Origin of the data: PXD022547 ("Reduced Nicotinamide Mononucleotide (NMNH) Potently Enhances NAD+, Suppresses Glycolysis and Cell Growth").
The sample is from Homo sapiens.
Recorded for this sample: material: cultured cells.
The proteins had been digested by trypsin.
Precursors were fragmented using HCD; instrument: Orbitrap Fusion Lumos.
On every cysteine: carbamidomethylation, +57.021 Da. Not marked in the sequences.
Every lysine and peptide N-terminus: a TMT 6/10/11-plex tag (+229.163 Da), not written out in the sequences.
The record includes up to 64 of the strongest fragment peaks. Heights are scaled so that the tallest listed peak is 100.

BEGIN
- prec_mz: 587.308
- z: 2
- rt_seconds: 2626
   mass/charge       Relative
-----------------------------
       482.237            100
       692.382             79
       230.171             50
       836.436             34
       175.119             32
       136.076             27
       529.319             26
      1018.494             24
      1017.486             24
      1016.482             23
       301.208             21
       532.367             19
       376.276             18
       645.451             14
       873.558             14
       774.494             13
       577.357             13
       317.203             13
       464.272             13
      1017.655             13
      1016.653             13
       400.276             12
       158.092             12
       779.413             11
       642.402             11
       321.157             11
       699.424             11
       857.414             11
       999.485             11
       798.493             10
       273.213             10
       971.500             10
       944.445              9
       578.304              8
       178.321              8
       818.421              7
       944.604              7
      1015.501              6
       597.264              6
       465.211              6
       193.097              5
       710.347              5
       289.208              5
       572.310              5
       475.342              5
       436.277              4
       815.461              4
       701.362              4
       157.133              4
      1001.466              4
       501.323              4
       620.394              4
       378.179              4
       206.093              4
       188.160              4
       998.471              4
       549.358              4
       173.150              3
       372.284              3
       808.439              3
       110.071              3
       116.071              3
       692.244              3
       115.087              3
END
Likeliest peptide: SFLDSGYR (prob. 0.99)
Formula: C50[13C]4H81N12[15N]O16 | Theoretical neutral mass: 1172.6029 Da | Bonds covered: 7 of 7 | Species: Homo sapiens | Order taken from the database: none
Annotation: 175.12 (y1), 482.24 (y4), 597.26 (y5), 710.35 (y6), 857.41 (y7), 317.20 (b1), 464.27 (b2), 577.36 (b3), 692.38 (b4), 779.41 (b5), 836.44 (b6), 158.09 (y1-NH3), 321.16 (y2-NH3), 378.18 (y3-NH3), 465.21 (y4-NH3), 818.42 (b6-H2O), 289.21 (a1), 436.28 (a2), 549.36 (a3), 808.44 (a6), 578.30 (p-H2O 2+), 136.08 (imm. Y), 230.17 (intact tag)
Further peaks fit a co-eluting peptide: AVELGVK [z=2] - 376.28 (y1), 400.28 (b2), 475.34 (y2), 529.32 (b3), 532.37 (y3), 642.40 (b4), 645.45 (y4), 699.42 (b5), 774.49 (y5), 798.49 (b6), 873.56 (y6)